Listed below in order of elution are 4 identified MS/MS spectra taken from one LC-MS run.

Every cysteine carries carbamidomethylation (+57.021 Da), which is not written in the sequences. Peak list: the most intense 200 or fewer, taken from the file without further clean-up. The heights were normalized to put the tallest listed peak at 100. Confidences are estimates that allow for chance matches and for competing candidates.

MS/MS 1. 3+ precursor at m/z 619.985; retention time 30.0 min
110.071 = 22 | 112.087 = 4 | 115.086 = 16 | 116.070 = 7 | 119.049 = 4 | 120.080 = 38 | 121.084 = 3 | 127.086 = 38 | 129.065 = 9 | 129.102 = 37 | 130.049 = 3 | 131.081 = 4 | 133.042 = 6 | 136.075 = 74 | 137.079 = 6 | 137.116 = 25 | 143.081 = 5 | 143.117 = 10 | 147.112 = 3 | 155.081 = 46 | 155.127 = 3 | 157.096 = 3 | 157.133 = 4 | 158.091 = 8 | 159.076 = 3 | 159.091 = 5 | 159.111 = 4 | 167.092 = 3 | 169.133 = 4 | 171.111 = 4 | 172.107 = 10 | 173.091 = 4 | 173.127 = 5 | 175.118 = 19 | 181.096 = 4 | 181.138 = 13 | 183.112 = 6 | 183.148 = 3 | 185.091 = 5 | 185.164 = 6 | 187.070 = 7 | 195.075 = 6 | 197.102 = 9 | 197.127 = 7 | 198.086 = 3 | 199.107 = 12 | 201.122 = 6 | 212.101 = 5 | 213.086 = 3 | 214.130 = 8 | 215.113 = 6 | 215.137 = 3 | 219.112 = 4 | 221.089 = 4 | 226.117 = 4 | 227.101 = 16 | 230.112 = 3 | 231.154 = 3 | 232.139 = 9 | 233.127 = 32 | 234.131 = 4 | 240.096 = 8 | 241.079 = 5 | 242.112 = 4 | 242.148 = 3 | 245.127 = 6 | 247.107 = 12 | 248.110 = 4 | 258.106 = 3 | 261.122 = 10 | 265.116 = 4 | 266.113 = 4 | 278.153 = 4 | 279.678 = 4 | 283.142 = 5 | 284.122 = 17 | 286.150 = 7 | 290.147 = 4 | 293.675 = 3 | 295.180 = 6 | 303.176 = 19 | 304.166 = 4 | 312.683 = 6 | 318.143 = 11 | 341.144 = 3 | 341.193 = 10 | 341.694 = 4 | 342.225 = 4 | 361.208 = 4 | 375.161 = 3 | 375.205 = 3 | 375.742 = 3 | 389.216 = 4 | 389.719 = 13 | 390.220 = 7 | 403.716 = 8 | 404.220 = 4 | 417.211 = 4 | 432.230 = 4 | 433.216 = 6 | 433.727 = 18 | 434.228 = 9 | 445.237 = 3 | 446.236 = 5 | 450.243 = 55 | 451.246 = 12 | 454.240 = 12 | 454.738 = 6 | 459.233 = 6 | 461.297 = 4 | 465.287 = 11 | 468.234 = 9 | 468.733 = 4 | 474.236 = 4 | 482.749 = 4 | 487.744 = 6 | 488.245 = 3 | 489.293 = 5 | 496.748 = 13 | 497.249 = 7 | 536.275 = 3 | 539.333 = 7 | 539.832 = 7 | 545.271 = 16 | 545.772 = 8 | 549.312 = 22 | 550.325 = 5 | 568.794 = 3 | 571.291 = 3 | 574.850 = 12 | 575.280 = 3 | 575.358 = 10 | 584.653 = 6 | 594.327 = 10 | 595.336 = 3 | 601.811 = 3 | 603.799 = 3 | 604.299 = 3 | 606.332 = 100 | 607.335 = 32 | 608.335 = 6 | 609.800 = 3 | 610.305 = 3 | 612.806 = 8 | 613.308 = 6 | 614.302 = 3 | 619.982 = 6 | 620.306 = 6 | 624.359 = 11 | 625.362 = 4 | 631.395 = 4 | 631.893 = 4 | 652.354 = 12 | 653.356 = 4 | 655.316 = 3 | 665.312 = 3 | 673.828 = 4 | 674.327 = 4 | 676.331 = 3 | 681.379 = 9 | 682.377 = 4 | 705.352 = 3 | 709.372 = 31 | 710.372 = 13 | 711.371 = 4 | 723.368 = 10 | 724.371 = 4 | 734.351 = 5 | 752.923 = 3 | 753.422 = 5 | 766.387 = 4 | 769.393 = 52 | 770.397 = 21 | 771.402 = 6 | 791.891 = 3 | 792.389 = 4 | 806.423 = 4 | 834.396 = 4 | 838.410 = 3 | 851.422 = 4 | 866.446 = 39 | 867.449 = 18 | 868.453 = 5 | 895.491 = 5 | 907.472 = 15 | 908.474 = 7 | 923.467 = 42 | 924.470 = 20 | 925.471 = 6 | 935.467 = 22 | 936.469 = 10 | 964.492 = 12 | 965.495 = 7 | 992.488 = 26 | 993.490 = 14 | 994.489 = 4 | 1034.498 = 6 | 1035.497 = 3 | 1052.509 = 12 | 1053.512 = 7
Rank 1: GRKFYGPEGPYGVFAGR
Reliability: 0.99
Alternatives: -
Intensity explained: 69%; Protein match: Membrane-associated progesterone receptor component 1 (PGRMC1, O00264)
Assignments:
- 112.09: imm. R-NH3
- 120.08: imm. F
- 121.08: imm. F iso1
- 127.09: internal-GP-CO
- 129.07: internal-AG
- 129.10: internal-GV-CO
- 136.08: imm. Y
- 137.08: imm. Y iso1
- 155.08: internal-GP
- 157.10: internal-GV
- 158.09: y1-NH3
- 159.08: internal-EG-CO
- 175.12: y1
- 187.07: internal-EG
- 197.10: b2-NH3
- 199.11: internal-PE-CO
- 214.13: b2
- 215.11: y2-NH3
- 219.11: internal-FA
- 221.09: internal-YG
- 227.10: internal-PE
- 232.14: y2
- 233.13: internal-PY-CO
- 234.13: internal-PY-CO iso1
- 261.12: internal-PY
- 266.11: internal-GPE-H2O
- 284.12: internal-GPE
- 286.15: y3-NH3
- 303.18: y3
- 304.17: internal-GVF
- 318.14: internal-YGP
- 341.14: internal-GPEG
- 342.23: b3
- 375.16: internal-GPYG
- 403.72: b7^2
- 404.22: b7^2 iso1
- 417.21: internal-PYGV
- 432.23: y4-H2O
- 433.22: y4-NH3
- 433.73: y8^2
- 434.23: y8^2 iso1
- 450.24: y4
- 451.25: y4 iso1
- 459.23: b8-H2O^2
- 461.30: a4
- 468.23: b8^2
- 468.73: b8^2 iso1
- 487.74: b9-H2O^2
- 488.25: b9-H2O^2 iso1
- 489.29: b4
- 496.75: b9^2
- 497.25: b9^2 iso1
- 545.27: b10^2
- 545.77: b10^2 iso1
- 549.31: y5
- 575.28: y11^2
- 603.80: y12^2
- 604.30: y12^2 iso1
- 606.33: y6
- 607.34: y6 iso1
- 608.34: y6 iso2
- 614.30: prec-NH3^3
- 619.98: prec^3
- 624.36: a5
- 625.36: a5 iso1
- 652.35: b5
- 653.36: b5 iso1
- 655.32: b12^2
- 681.38: a6
- 682.38: a6 iso1
- 709.37: b6
- 710.37: b6 iso1
- 711.37: b6 iso2
- 769.39: y7
- 770.40: y7 iso1
- 771.40: y7 iso2
- 806.42: b7
- 866.45: y8
- 867.45: y8 iso1
- 868.45: y8 iso2
- 907.47: a8
- 908.47: a8 iso1
- 923.47: y9
- 924.47: y9 iso1
- 925.47: y9 iso2
- 935.47: b8
- 936.47: b8 iso1
- 964.49: a9
- 965.50: a9 iso1
- 992.49: b9
- 993.49: b9 iso1
- 994.49: b9 iso2
- 1034.50: y10-H2O
- 1035.50: y10-H2O iso1
- 1052.51: y10
- 1053.51: y10 iso1

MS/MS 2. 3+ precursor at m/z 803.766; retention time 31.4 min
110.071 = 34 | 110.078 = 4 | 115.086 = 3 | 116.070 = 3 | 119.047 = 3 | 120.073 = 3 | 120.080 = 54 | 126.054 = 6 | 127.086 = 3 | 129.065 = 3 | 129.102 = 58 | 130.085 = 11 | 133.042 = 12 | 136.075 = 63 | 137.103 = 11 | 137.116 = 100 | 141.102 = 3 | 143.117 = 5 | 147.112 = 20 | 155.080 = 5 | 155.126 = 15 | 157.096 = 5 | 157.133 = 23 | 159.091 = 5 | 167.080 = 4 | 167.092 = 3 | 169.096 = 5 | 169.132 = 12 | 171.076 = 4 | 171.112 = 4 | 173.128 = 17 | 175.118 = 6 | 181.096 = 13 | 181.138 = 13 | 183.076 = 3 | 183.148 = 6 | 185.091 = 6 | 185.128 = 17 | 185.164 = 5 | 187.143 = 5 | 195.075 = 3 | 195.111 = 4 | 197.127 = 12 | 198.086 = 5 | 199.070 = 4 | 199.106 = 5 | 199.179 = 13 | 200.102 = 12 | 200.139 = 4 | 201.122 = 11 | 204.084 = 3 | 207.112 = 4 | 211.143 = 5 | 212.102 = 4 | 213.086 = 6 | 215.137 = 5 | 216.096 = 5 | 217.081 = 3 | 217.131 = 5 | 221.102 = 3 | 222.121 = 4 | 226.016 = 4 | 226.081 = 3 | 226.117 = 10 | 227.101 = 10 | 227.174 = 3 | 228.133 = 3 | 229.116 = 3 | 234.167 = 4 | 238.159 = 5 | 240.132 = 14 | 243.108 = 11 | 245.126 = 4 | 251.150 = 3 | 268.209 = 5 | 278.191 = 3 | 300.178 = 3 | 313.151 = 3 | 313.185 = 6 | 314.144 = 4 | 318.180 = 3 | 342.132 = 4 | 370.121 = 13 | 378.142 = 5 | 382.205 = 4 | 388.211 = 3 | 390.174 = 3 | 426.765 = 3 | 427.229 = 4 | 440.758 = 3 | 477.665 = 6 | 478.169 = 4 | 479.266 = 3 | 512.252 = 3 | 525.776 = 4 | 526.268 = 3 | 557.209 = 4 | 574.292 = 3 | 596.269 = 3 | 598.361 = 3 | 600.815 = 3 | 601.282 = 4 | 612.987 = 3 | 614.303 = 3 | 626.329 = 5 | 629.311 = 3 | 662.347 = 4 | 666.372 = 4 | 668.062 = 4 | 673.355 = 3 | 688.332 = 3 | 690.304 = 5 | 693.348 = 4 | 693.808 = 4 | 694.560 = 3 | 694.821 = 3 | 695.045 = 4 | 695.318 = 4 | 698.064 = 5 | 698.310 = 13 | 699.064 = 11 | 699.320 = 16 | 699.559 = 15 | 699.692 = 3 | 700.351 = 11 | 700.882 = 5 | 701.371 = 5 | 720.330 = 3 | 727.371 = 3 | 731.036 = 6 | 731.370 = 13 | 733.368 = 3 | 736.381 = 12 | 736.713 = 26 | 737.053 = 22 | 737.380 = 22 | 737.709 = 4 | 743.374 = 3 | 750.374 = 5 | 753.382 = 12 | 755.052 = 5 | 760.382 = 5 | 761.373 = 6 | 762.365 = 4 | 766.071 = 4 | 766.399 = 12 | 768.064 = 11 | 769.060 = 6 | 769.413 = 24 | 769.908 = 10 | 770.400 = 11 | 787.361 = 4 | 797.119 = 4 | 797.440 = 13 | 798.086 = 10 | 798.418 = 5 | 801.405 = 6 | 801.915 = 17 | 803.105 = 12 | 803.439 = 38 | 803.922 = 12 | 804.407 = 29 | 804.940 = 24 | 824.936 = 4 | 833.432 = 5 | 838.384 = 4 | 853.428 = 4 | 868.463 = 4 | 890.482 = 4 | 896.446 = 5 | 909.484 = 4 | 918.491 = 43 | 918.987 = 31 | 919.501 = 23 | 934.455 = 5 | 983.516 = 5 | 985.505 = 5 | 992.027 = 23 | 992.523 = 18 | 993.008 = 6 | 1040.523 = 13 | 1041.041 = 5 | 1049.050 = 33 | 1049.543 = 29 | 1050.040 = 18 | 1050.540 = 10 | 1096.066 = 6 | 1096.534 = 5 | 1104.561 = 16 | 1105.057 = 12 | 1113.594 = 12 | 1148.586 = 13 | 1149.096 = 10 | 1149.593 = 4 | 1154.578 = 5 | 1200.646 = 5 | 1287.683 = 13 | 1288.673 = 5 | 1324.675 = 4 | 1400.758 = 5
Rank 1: IAQNFGLQHLSSGHFLRENIK
Reliability: 0.99
Alternatives: -
Intensity explained: 33%; Protein match: Adenylate kinase 4, mitochondrial (AK4, P27144)
Assignments:
- 110.07: imm. H
- 120.08: imm. F
- 129.10: y1-H2O
- 130.09: y1-NH3
- 147.11: y1
- 157.13: a2
- 185.13: b2
- 313.19: b3
- 314.14: internal-AQN
- 318.18: internal-FGL
- 390.17: internal-QNF
- 427.23: b4
- 574.29: b5
- 700.88: y12^2
- 727.37: b7-NH3
- 766.07: y20^3
- 769.41: y13^2
- 769.91: y13^2 iso1
- 798.09: prec-NH3^3
- 798.42: prec-NH3^3 iso1
- 824.94: y14-NH3^2
- 833.43: y14^2
- 909.48: y16-H2O^2
- 918.49: y16^2
- 918.99: y16^2 iso1
- 983.52: y17-NH3^2
- 992.03: y17^2
- 992.52: y17^2 iso1
- 1040.52: y18-NH3^2
- 1049.05: y18^2
- 1049.54: y18^2 iso1
- 1050.04: y18^2 iso2
- 1050.54: y18^2 iso3
- 1104.56: y19-NH3^2
- 1105.06: y19-NH3^2 iso1
- 1148.59: y20^2
- 1149.10: y20^2 iso1
- 1149.59: y20^2 iso2
- 1200.65: y10
- 1287.68: y11
- 1400.76: y12

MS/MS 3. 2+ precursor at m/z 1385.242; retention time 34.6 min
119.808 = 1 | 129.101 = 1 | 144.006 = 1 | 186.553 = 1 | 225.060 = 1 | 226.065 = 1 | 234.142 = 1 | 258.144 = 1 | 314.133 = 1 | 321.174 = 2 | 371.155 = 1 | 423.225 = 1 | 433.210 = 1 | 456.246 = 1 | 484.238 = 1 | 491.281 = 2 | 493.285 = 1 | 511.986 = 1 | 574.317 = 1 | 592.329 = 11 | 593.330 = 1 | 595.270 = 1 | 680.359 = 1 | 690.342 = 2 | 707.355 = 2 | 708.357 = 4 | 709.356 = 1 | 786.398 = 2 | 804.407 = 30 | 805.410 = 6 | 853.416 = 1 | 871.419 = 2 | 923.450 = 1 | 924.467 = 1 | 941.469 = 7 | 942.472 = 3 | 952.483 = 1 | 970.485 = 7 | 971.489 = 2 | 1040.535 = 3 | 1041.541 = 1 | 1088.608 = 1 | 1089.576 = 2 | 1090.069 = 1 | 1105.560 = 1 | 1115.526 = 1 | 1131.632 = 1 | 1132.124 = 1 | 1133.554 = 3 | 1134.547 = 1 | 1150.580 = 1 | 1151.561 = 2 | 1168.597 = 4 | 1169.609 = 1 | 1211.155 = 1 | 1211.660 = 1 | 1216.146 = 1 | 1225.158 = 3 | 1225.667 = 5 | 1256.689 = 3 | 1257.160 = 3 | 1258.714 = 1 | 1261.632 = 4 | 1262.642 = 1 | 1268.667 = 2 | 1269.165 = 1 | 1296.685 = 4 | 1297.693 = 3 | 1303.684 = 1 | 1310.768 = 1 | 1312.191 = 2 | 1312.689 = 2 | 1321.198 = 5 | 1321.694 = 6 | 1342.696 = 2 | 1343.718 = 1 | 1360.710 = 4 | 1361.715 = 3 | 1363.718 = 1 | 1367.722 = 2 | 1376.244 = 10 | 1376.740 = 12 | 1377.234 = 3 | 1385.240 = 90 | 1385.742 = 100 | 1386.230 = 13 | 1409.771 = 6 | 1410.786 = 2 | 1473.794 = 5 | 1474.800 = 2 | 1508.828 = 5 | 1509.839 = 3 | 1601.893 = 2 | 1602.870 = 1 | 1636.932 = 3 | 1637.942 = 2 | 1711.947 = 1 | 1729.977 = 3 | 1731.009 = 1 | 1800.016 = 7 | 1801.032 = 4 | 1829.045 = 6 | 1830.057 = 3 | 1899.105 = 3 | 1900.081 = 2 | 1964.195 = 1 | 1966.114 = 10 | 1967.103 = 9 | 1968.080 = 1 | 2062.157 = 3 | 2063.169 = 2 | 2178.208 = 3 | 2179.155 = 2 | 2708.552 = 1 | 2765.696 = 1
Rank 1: KESYSIYVYKVLKQVHPDTGISSK
Reliability: 0.99
Alternatives: -
Intensity explained: 88%
Assignments:
- 129.10: y1-H2O
- 234.14: y2
- 258.14: b2
- 314.13: internal-PDT
- 321.17: y3
- 371.16: internal-PDTG
- 484.24: internal-PDTGI
- 491.28: y5
- 493.29: internal-KQVH
- 574.32: y6-H2O
- 592.33: y6
- 593.33: y6 iso1
- 595.27: b5
- 680.36: a6
- 690.34: b6-H2O
- 707.36: y7
- 708.36: b6
- 709.36: b6 iso1
- 786.40: y8-H2O
- 804.41: y8
- 805.41: y8 iso1
- 853.42: b7-H2O
- 871.42: b7
- 923.45: y9-H2O
- 941.47: y9
- 942.47: y9 iso1
- 952.48: b8-H2O
- 970.49: b8
- 971.49: b8 iso1
- 1040.54: y10
- 1041.54: y10 iso1
- 1089.58: b18^2
- 1090.07: b18^2 iso1
- 1105.56: a9
- 1115.53: b9-H2O
- 1131.63: y20^2
- 1133.55: b9
- 1150.58: y11-H2O
- 1151.56: y11-NH3
- 1168.60: y11
- 1169.61: y11 iso1
- 1216.15: b21-H2O^2
- 1225.16: b21^2
- 1225.67: b21^2 iso1
- 1256.69: y22^2
- 1261.63: b10
- 1262.64: b10 iso1
- 1268.67: b22^2
- 1269.17: b22^2 iso1
- 1296.69: y12
- 1297.69: y12 iso1
- 1303.68: b23-NH3^2
- 1312.19: b23^2
- 1312.69: b23^2 iso1
- 1321.20: y23^2
- 1321.69: y23^2 iso1
- 1342.70: b11-H2O
- 1360.71: b11
- 1361.72: b11 iso1
- 1376.24: prec-H2O^2
- 1376.74: prec-H2O^2 iso1
- 1377.23: prec-H2O^2 iso2
- 1385.24: prec^2
- 1385.74: prec^2 iso1
- 1409.77: y13
- 1410.79: y13 iso1
- 1473.79: b12
- 1474.80: b12 iso1
- 1508.83: y14
- 1509.84: y14 iso1
- 1601.89: b13
- 1636.93: y15
- 1637.94: y15 iso1
- 1711.95: b14-H2O
- 1729.98: b14
- 1800.02: y16
- 1801.03: a15
- 1829.05: b15
- 1830.06: b15 iso1
- 2062.16: y18
- 2063.17: y18 iso1

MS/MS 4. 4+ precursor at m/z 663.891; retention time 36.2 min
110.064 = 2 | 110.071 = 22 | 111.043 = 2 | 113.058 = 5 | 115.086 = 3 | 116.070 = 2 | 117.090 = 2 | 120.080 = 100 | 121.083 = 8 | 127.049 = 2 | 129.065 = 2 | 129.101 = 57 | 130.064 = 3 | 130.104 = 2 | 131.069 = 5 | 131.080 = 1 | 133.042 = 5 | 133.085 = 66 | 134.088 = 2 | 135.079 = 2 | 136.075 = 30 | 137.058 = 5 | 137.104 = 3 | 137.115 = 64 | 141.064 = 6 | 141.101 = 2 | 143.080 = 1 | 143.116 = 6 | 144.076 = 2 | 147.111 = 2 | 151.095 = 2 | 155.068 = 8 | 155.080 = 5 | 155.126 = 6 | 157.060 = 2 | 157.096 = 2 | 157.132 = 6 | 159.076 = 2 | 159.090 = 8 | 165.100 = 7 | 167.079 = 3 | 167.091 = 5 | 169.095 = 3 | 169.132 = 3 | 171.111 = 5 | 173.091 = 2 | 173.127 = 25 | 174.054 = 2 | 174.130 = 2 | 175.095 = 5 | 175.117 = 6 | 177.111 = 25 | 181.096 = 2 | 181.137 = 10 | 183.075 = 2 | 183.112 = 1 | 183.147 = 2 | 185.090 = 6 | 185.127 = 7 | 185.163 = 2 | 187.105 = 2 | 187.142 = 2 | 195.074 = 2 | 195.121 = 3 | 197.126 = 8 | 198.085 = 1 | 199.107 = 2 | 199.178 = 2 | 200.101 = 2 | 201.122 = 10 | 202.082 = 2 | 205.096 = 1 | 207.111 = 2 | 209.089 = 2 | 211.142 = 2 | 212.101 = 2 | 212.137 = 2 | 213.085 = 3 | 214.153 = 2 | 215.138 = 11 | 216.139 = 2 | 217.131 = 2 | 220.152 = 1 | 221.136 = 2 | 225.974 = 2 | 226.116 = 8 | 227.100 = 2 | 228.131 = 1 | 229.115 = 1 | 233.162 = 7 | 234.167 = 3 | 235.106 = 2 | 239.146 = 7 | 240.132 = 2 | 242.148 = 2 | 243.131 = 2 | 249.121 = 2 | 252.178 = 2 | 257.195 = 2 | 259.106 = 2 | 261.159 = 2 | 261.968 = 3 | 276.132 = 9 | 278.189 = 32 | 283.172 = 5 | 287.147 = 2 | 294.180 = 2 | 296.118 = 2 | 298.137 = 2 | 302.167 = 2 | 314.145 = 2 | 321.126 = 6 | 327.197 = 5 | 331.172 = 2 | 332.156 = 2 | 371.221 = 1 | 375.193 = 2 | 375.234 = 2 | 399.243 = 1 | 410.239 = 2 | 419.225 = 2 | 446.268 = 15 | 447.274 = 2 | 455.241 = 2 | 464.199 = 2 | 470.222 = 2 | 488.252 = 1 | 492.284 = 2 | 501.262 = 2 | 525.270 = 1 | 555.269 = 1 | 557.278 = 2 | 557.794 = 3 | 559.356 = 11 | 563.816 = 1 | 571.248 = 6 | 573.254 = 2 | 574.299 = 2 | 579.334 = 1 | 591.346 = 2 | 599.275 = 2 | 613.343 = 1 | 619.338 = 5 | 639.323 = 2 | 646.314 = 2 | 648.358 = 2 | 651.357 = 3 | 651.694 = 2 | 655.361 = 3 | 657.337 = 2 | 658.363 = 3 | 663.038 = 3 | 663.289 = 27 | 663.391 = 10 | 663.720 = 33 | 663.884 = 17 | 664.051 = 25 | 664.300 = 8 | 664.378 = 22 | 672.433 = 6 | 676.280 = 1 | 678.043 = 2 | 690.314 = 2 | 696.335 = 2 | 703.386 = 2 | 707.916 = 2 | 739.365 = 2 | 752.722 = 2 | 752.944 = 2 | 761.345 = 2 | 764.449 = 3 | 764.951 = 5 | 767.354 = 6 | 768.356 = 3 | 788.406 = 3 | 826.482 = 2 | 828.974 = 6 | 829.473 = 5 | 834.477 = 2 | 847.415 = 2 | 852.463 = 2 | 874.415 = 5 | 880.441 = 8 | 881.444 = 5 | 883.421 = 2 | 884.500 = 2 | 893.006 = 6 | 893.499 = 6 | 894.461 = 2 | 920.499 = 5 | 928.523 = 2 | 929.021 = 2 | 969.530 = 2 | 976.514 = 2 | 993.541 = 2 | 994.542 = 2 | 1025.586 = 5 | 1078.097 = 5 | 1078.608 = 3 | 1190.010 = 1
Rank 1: KKQIAVEAQEILRTDKELIATVR
Reliability: 0.90
Alternatives: -
Intensity explained: 13%; Protein match: Flotillin-2 (FLOT2, Q14254)
Assignments:
- 129.10: b2^2
- 175.12: y1
- 257.20: b2
- 375.23: y3
- 399.24: b7^2
- 446.27: y4
- 447.27: y4 iso1
- 559.36: y5
- 663.88: prec^4
- 672.43: y6
- 707.92: y12^2
- 828.97: y14^2
- 829.47: y14^2 iso1
- 884.50: y15-NH3^2
- 893.01: y15^2
- 928.52: y16^2
- 929.02: y16^2 iso1
- 1078.10: y19^2
- 1078.61: y19^2 iso1

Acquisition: Sampled organism(s): Homo sapiens. Conditions of this sample: material: primary proximal tubular epithelial cells; method: SILAC spike-in (heavy reference), Q Exactive. MS/MS fragmentation: HCD.